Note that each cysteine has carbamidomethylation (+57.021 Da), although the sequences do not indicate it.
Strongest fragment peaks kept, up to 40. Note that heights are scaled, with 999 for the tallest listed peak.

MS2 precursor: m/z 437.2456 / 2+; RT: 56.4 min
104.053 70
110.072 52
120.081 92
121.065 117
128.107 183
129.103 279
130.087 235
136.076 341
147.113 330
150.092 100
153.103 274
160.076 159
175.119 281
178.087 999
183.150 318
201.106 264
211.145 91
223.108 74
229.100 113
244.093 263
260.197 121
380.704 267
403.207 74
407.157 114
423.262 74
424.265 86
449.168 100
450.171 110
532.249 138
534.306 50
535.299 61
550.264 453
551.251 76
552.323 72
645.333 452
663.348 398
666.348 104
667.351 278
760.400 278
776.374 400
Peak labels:
- 550.264: y(4)
- 663.348: y(5)
- 760.400: y(6)
- 380.704: y(6)++
- 211.145: b(2)
- 532.249: y(4)-H2O
- 645.333: y(5)-H2O
- 183.150: a(2)
- 136.076: imm. Y
Suggested sequence: IPIYRPD
Posterior probability: 0.85
Could also be: none of these, 0.15
Elemental formula: C41H64N10O11
Mass error: +1.2 ppm
Backbone bonds with an ion: 3 of 6
Species: Bombyx mori
Order not shown by the fragments: Y4-D7

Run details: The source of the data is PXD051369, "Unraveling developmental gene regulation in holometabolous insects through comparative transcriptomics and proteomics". The sample originates from Bombyx mori. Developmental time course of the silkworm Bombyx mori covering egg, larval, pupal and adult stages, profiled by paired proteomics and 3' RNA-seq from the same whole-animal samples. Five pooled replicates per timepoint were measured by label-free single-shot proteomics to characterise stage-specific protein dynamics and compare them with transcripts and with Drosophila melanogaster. Sample conditions: material: whole animal; time: pupa, day 3 post-pupation; stage: pupa. Peptides were produced with trypsin as the protease. These are HCD spectra acquired on Orbitrap Exploris 480.